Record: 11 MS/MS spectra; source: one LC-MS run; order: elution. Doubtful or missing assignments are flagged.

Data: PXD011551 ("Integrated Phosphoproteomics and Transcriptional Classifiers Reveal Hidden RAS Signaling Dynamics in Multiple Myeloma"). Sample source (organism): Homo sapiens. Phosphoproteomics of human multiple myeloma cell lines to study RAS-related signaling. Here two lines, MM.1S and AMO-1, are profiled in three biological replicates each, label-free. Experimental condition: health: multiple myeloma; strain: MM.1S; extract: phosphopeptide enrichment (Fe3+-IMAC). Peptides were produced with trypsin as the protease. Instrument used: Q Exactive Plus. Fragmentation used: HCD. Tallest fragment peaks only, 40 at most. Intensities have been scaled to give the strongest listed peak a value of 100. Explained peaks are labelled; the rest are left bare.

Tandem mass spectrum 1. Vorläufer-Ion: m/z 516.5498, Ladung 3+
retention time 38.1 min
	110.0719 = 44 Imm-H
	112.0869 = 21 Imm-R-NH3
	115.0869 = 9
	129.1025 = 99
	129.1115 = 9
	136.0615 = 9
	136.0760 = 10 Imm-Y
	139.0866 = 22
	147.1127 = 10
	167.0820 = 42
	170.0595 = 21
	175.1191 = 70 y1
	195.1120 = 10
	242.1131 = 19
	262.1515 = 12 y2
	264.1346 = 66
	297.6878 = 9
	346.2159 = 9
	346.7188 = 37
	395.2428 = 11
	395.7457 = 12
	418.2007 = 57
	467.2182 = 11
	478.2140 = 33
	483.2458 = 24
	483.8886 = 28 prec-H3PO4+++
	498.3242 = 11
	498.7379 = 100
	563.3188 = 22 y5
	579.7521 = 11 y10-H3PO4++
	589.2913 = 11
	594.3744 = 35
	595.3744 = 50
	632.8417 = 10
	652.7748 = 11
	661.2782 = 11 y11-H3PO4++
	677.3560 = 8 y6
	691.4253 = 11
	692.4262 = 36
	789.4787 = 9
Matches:
- KYS(ph)C(cam)DHNTSLSR, likely
- KY(ph)SC(cam)DHNTSLSR, unlikely
Same sequence; the site is what is uncertain.
Protein's organism: Homo sapiens

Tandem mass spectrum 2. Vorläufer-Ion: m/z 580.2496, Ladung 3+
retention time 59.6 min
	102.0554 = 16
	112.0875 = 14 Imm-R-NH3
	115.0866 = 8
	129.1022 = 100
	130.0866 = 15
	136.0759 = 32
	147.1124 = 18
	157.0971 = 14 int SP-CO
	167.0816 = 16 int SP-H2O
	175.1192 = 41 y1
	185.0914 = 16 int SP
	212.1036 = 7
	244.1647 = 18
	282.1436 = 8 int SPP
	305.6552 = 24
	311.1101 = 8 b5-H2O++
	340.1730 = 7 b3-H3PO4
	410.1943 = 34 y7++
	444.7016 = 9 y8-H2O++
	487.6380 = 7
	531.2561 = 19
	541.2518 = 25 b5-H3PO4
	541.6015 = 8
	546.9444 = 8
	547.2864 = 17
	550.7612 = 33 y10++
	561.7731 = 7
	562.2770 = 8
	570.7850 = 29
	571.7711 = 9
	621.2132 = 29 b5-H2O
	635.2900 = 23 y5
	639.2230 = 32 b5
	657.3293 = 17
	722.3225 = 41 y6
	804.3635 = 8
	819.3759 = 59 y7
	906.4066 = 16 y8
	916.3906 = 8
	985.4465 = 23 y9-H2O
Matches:
- RNS(ph)NSPPSPSSMNQR, likely
- RNSNS(ph)PPSPSSMNQR, unlikely
Same sequence; the site is what is uncertain.
Protein's organism: Homo sapiens

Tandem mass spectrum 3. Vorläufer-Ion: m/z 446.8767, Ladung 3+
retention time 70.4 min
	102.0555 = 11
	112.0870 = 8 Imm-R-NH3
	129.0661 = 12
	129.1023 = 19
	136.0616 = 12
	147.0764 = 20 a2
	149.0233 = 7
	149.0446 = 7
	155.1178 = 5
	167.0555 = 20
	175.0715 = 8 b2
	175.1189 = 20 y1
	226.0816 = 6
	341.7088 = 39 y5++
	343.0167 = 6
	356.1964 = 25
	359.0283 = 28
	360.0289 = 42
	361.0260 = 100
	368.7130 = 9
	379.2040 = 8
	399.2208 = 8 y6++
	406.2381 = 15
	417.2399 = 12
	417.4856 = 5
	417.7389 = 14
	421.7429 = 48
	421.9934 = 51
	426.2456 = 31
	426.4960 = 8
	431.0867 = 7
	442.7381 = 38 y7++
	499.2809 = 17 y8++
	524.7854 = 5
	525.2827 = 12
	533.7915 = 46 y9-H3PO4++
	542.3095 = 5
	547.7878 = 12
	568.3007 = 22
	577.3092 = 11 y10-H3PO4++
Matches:
- SSS(ph)LSDLTHRR, confident
Chemical formula: C50H88N19O22P; Protein's organism: Homo sapiens; Order not shown by the fragments: L7-R10

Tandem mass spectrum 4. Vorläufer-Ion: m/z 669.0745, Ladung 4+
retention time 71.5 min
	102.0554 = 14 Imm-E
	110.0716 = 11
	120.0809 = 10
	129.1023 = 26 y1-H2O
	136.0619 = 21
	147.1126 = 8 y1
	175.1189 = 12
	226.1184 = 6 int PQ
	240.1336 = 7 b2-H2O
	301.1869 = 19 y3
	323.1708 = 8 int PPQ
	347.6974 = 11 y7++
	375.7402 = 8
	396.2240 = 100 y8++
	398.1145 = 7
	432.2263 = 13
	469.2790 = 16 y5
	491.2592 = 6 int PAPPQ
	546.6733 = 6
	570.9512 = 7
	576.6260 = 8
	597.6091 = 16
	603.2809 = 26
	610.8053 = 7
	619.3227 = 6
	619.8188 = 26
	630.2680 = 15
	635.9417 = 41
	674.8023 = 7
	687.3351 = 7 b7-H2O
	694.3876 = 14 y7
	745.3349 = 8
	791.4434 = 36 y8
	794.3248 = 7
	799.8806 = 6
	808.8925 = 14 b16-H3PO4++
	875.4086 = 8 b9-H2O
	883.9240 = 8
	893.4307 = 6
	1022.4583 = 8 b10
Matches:
- KETTSGTSTEPVKNSS(ph)PAPPQPAPGK, likely
- KETTSGTSTEPVKNS(ph)SPAPPQPAPGK, unlikely
Same sequence; the site is what is uncertain.
Protein's organism: Homo sapiens

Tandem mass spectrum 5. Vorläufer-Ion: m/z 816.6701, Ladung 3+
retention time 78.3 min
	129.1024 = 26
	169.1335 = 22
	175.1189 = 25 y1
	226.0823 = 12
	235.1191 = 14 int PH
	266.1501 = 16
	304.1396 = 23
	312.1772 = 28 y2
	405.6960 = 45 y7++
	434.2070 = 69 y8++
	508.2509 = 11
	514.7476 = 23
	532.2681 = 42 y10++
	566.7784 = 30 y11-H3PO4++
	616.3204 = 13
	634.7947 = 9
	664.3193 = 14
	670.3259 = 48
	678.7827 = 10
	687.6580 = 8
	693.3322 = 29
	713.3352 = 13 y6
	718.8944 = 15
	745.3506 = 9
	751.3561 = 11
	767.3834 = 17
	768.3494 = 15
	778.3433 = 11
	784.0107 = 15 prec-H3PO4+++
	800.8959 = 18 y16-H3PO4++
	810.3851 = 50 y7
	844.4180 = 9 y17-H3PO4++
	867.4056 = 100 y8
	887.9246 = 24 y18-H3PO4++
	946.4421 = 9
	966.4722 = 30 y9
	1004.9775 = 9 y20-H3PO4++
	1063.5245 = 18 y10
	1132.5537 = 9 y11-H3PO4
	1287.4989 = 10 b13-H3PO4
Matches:
- SSS(ph)PHSSPGNTVS(ph)PVGPGSQEHR, likely
- SS(ph)SPHSSPGNTVS(ph)PVGPGSQEHR, unlikely
- S(ph)SSPHSSPGNTVS(ph)PVGPGSQEHR, unlikely
Same sequence; the site is what is uncertain.
Protein's organism: Homo sapiens

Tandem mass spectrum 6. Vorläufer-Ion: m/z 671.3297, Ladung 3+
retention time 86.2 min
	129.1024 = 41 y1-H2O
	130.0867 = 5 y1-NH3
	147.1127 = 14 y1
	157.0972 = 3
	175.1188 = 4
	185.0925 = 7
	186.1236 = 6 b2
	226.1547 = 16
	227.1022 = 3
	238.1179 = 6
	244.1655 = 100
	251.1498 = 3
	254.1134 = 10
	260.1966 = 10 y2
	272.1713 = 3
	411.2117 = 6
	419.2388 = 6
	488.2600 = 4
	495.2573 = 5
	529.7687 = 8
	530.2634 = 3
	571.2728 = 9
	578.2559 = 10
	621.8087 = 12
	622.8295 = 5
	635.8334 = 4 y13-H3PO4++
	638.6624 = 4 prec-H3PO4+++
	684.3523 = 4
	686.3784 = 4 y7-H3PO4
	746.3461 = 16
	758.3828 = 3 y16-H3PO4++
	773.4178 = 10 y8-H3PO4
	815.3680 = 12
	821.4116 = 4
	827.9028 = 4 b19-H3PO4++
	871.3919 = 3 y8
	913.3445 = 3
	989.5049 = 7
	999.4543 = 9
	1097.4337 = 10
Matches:
- GKGGVTGSPEASISGS(ph)KGDLK, likely
- GKGGVTGSPEASIS(ph)GSKGDLK, unlikely
Same sequence; the site is what is uncertain.
Protein's organism: Homo sapiens

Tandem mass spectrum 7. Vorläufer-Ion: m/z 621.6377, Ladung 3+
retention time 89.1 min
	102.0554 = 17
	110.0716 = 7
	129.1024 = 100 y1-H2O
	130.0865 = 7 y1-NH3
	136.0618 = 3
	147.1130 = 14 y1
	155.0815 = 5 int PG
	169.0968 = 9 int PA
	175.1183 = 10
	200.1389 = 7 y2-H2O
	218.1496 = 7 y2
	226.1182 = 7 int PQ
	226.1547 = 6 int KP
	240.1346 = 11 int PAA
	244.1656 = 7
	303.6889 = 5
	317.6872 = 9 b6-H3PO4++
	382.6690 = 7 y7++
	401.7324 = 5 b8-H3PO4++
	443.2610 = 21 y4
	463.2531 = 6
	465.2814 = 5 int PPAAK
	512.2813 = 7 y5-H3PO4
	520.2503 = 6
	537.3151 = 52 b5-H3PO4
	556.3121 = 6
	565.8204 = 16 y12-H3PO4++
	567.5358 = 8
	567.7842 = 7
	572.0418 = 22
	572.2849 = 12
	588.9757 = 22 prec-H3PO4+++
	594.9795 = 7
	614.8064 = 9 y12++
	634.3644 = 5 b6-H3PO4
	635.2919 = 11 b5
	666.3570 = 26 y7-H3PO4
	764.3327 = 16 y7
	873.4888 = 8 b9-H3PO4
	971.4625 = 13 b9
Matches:
- SPRIT(ph)PPAAKPGS(ph)PQAK, possible
- S(ph)PRITPPAAKPGS(ph)PQAK, possible
Same sequence; the site is what is uncertain.
Protein's organism: Homo sapiens

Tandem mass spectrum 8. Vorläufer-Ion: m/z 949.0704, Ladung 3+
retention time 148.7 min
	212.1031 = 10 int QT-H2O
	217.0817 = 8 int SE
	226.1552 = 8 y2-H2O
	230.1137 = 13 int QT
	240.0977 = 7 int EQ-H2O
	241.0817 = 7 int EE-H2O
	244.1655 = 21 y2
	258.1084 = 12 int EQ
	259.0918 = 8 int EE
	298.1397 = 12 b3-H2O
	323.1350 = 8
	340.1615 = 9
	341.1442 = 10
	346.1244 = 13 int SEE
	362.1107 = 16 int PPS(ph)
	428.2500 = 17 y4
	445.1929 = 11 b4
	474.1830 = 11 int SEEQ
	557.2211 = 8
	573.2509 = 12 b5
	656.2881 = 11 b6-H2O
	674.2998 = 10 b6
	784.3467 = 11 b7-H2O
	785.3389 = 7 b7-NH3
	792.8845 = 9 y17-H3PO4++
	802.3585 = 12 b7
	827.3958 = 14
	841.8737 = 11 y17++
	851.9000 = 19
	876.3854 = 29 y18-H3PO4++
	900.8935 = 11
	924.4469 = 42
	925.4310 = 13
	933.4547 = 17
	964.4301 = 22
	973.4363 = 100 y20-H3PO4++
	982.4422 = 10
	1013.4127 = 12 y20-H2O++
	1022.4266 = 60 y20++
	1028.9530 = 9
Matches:
- VSEEQTQPPS(ph)PAGAGMSTAMGRS(ph)PSPK, likely
- VSEEQTQPPS(ph)PAGAGMSTAMGRSPS(ph)PK, unlikely
- VSEEQTQPPS(ph)PAGAGMS(ph)TAMGRSPSPK, unlikely
Same sequence; the site is what is uncertain.
Protein's organism: Homo sapiens

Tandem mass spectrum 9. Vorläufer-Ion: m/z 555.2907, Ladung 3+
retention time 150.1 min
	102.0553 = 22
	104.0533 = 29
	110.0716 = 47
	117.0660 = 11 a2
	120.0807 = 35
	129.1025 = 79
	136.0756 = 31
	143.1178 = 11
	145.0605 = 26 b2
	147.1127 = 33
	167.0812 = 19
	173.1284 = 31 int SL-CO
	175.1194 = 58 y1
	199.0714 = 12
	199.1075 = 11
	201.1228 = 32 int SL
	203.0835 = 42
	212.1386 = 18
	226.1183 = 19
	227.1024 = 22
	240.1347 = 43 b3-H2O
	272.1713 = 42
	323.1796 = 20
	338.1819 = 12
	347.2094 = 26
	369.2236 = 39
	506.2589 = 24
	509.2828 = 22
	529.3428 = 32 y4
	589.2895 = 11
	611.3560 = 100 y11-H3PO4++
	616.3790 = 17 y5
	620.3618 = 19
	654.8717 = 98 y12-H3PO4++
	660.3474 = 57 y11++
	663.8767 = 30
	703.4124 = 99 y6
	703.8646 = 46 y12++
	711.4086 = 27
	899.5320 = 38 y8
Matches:
- GSLSPRS(ph)PVSSLQIR, confident
Chemical formula: C67H119N22O25P; Protein's organism: Homo sapiens; Order not shown by the fragments: G1-S2, P5-S7, P8-V9, L12-I14

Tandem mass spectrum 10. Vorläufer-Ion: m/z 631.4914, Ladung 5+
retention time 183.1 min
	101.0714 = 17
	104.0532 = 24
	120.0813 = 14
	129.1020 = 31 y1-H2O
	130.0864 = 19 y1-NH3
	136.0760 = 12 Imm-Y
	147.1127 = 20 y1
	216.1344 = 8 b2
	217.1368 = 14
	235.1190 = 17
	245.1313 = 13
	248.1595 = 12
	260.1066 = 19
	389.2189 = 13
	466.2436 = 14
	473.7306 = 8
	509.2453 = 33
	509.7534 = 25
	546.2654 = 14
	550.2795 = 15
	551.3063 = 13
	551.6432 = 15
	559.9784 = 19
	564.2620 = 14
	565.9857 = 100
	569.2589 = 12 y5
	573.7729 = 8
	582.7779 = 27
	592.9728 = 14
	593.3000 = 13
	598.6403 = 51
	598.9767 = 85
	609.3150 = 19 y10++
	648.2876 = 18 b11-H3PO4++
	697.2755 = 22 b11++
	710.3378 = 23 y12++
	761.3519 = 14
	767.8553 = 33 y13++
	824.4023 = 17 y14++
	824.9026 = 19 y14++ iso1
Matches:
- SKS(ph)LC(cam)HDEIENLLDSDHRELIGDYSK, likely
- S(ph)KSLC(cam)HDEIENLLDSDHRELIGDYSK, unlikely
Same sequence; the site is what is uncertain.
Protein's organism: Homo sapiens

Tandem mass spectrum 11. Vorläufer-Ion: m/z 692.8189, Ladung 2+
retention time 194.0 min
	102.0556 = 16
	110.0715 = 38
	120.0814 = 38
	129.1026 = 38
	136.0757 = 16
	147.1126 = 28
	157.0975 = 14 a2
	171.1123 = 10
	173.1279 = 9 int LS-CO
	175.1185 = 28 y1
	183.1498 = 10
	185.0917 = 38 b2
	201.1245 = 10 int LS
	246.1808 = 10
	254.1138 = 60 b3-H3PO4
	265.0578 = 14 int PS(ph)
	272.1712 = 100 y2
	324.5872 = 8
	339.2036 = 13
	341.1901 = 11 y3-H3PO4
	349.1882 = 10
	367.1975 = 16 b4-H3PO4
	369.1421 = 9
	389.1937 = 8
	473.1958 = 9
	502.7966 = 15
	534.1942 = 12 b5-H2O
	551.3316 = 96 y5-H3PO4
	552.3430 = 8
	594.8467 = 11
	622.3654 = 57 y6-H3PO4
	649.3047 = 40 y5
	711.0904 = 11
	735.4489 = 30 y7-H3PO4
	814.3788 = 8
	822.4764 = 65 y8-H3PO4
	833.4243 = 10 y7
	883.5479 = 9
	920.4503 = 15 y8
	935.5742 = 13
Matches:
- SPS(ph)LSLAPLS(ph)PR, possible
- S(ph)PSLSLAPLS(ph)PR, possible
Same sequence; the site is what is uncertain.
Protein's organism: Homo sapiens